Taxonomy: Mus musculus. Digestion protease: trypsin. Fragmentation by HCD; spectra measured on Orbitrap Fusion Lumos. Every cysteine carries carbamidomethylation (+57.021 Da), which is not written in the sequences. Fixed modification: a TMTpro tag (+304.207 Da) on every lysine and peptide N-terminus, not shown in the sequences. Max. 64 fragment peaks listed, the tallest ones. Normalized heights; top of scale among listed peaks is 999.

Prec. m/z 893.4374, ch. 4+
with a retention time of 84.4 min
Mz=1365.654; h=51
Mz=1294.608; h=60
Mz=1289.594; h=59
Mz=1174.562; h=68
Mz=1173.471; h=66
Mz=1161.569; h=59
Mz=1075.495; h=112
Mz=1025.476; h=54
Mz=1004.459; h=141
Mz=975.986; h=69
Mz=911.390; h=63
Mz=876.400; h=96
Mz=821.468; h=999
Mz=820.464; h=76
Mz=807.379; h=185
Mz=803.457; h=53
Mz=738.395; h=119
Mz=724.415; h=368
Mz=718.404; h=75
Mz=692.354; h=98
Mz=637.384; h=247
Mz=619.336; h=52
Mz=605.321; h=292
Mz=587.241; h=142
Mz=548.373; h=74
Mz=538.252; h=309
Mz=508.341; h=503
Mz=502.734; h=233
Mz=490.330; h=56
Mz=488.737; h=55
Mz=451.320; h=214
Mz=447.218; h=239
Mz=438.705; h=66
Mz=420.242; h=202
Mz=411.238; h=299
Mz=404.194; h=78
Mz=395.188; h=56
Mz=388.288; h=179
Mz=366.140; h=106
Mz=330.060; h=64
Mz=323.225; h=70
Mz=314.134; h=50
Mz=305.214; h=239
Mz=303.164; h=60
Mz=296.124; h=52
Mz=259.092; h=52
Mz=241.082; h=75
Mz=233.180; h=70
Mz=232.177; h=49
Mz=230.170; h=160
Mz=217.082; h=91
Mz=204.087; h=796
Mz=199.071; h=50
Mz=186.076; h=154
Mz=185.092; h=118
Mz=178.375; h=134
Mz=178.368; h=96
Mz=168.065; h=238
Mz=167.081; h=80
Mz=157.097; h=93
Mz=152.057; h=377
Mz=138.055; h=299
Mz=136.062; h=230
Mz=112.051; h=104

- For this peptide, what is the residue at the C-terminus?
  K (lysine).

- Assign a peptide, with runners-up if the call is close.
  DGQSDS[Phospho]QAVDGDGKTEASEALPSEGK
How sure: 99%

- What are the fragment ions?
  157.097  internal PS-CO
167.081  internal PS-H2O
185.092  internal PS
199.071  internal SE-H2O
217.082  internal SE
296.124  internal PSE-H2O
305.214  whole tag
314.134  internal PSE
411.238  y(5) 2+
420.242  b(1)
451.320  y(1)
490.330  y(2)-H2O
508.341  y(2)
605.321  b(3)
637.384  y(3)
692.354  b(4)
724.415  y(4)
803.457  y(5)-H2O
807.379  b(5)
821.468  y(5)
876.400  b(6)-H3PO4
975.986  b(14)-H3PO4 2+
1004.459  b(7)-H3PO4
1075.495  b(15) 2+
1173.471  b(8)
1174.562  b(9)-H3PO4
1289.594  b(10)-H3PO4

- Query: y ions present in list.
  y1, y2, y3, y4 and y5.

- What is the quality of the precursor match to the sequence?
  Using the theoretical m/z of 893.4371, one obtains an error of +0.4 ppm.

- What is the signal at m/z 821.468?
  The ion at m/z 821.468 is y(5), corresponding to the last 5 residues (PSEGK), charge 1+.

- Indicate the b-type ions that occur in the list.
  b1, b3, b4, b5, b8 and b15.